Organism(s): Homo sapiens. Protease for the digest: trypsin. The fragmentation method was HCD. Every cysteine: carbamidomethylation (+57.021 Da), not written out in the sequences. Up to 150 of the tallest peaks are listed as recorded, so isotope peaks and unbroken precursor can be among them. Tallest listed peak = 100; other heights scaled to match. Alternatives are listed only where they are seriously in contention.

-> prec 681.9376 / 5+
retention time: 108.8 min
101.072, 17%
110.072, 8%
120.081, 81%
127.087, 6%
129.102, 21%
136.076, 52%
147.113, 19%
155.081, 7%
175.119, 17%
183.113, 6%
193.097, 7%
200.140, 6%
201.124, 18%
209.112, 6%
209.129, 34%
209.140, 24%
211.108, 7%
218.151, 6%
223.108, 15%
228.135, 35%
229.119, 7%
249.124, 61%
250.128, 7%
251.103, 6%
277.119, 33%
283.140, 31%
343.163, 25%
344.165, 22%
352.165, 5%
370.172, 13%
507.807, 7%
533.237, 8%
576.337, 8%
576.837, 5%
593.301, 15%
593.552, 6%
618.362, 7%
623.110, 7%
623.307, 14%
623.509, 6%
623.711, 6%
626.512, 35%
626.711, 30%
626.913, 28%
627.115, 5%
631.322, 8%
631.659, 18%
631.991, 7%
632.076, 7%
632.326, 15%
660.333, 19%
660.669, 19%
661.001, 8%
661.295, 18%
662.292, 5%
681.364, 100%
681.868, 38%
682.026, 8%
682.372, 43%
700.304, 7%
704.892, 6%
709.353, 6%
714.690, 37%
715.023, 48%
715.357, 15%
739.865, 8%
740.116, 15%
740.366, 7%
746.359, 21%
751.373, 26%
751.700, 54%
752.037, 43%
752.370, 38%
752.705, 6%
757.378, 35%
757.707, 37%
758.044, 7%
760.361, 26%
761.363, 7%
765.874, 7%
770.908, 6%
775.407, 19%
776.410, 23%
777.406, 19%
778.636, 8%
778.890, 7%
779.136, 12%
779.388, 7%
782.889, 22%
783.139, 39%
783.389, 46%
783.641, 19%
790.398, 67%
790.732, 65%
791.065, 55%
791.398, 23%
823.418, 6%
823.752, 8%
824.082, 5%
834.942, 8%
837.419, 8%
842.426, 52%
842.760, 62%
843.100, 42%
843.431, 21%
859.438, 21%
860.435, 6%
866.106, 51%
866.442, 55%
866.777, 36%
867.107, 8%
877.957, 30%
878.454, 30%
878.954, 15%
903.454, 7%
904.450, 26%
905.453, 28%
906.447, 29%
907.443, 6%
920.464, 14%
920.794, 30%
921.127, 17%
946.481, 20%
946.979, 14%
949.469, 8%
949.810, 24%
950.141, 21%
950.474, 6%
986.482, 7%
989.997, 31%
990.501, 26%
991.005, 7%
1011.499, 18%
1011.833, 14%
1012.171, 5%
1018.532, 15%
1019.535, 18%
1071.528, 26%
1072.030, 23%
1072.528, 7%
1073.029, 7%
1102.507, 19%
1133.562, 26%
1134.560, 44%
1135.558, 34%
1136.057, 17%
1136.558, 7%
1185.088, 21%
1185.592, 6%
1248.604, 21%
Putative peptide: FEPGQSYAGVVQYSHSQMQEHVSLRSPSIR as its M+1 isotope
Probability correct: 90%
PTMs: none | Elemental formula: C148H226N44O47S | Theoretical neutral mass: 3403.6368 Da | Share of listed intensity explained: 56% | From protein: Collagen alpha-1(VI) chain (COL6A1, P12109) | Residues the ladder does not order: F1-E2, P3-Q5, S16-M18, Q19-E20, V22-I29
Fragment assignments:
- 101.072: Q immonium
- 110.072: H immonium
- 120.081: F immonium
- 136.076: Y immonium
- 175.119: y1
- 228.135: y4-NH3^2
- 249.124: a2
- 250.128: a2 M+1
- 277.119: b2
- 283.140: internal PGQ
- 370.172: internal PGQS
- 507.807: y9^2
- 533.237: internal PGQSY
- 576.337: y10^2
- 576.837: y10^2 M+1
- 626.512: y28^5
- 626.711: y28^5 M+1
- 626.913: y28^5 M+2
- 627.115: y28^5 M+3
- 631.322: y16^3
- 631.659: y16^3 M+1
- 631.991: y16^3 M+2
- 632.326: y16^3 M+3
- 660.333: y17^3
- 660.669: y17^3 M+1
- 661.001: y17^3 M+2
- 704.892: y12^2
- 714.690: y18^3
- 715.023: y18^3 M+1
- 715.357: y18^3 M+2
- 757.378: y19^3
- 757.707: y19^3 M+1
- 758.044: y19^3 M+2
- 790.398: y20^3
- 790.732: y20^3 M+1
- 791.065: y20^3 M+2
- 791.398: y20^3 M+3
- 823.418: y21^3
- 823.752: y21^3 M+1
- 824.082: y21^3 M+2
- 842.426: y22^3
- 842.760: y22^3 M+1
- 843.100: y22^3 M+2
- 843.431: y22^3 M+3
- 866.106: y23^3
- 866.442: y23^3 M+1
- 866.777: y23^3 M+2
- 867.107: y23^3 M+3
- 877.957: y15^2
- 878.454: y15^2 M+1
- 878.954: y15^2 M+2
- 920.464: y24^3
- 920.794: y24^3 M+1
- 921.127: y24^3 M+2
- 946.481: y16^2
- 946.979: y16^2 M+1
- 949.469: y25^3
- 949.810: y25^3 M+1
- 950.141: y25^3 M+2
- 950.474: y25^3 M+3
- 989.997: y17^2
- 990.501: y17^2 M+1
- 991.005: y17^2 M+2
- 1071.528: y18^2
- 1072.030: y18^2 M+1
- 1072.528: y18^2 M+2
- 1073.029: y18^2 M+3
- 1135.558: prec^3
- 1185.088: y20^2
- 1185.592: y20^2 M+1